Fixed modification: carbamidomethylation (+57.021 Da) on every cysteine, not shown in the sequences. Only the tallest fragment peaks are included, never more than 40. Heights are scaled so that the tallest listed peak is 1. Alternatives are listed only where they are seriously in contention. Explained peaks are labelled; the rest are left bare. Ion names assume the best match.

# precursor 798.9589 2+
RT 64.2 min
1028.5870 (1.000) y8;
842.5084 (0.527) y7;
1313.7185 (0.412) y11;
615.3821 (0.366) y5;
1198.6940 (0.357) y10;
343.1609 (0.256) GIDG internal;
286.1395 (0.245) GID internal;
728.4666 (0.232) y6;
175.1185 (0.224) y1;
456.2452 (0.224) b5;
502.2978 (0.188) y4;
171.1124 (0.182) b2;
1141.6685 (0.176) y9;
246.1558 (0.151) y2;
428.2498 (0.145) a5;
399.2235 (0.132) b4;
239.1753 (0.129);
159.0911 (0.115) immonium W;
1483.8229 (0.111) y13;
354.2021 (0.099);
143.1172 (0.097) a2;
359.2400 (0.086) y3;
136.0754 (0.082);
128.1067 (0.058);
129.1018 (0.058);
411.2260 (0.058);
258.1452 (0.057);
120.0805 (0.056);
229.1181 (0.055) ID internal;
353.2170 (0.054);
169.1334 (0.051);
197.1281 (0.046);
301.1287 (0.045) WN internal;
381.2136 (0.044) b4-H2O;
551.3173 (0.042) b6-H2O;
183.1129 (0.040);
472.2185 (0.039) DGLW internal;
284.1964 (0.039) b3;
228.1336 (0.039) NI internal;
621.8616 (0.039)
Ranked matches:
#1 IGIDGLWNILE[Methyl]IAR - good, 90%
PTMs: methylation on E11 | Mass error: -0.2 ppm | Neutral mass: 1595.903 Da

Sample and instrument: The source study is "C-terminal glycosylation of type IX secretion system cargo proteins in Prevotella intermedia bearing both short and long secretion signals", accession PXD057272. The biological source of the sample is Prevotella intermedia ATCC 25611 = DSM 20706. The sample: strain: ATCC 25611; medium: brain-heart infusion and tryptic soy broth with hemin, vitamin K and cysteine; time: 24 h growth. Proteins were subjected to digestion with trypsin. Instrument of acquisition: Orbitrap Fusion Lumos.